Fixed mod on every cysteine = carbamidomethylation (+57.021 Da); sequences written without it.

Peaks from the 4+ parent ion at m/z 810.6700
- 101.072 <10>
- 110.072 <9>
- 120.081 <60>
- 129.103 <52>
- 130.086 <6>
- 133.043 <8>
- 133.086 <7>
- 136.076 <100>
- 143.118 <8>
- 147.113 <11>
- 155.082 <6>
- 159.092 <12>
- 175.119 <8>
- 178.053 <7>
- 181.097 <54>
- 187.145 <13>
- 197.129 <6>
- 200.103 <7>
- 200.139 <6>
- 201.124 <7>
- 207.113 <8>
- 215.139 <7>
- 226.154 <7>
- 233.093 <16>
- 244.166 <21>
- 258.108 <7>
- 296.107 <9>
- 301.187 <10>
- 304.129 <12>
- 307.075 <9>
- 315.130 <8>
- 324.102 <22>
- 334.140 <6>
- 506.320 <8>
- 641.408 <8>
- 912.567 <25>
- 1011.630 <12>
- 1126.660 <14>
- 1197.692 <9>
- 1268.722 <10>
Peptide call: YCAQDAFFQVKEVDVGLAADVGTLQRLPK picked at isotope +1 (very likely)
Mods: only the fixed ones | Elemental formula: C145H228N38O44S | Share of listed intensity explained: 72% | Backbone bonds with an ion: 9 of 28 | Observed mass: 3238.651 Da (M+1 peak) | Order taken from the database: Y1-C2, A3-L17, G22-L24, Q25-L27
Ion assignments: 147.113 (y1); 244.166 (y2); 641.408 (y5); 912.567 (y8); 1011.630 (y9); 506.320 (y9++); 1126.660 (y10); 1197.692 (y11); 1268.722 (y12); 324.102 (b2); 129.103 (y1-H2O); 130.086 (y1-NH3); 226.154 (y2-H2O); 296.107 (a2); 187.145 (int(TL-CO)); 197.129 (int(TL-H2O)); 200.103 (int(AQ)); 215.139 (int(TL)); 258.108 (int(AAD)); 315.130 (int(AQD)); 334.140 (int(DAF)); 101.072 (imm. Q); 120.081 (imm. F); 133.043 (imm. C(cam)); 136.076 (imm. Y)

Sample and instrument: The sample derives from Homo sapiens. Protein digestion was performed with trypsin. The data were collected using HCD fragmentation.